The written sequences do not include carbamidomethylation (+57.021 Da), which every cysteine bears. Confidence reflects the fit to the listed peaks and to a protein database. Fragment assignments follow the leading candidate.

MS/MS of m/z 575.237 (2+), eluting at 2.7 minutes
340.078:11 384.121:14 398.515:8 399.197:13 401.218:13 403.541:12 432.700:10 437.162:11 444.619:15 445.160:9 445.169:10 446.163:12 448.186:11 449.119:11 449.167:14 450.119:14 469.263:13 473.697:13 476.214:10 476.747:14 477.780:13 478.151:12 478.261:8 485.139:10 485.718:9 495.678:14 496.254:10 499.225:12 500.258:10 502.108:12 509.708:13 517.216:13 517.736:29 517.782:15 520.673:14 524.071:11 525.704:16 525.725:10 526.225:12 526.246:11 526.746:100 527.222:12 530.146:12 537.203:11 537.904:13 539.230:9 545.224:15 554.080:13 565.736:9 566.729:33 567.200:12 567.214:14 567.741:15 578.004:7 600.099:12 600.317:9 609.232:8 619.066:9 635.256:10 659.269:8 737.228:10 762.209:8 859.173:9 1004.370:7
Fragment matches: -
Suggested sequence: none found
Observed mass: 1148.459 Da

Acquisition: Sample from Homo sapiens. Peptides were generated by digestion with trypsin.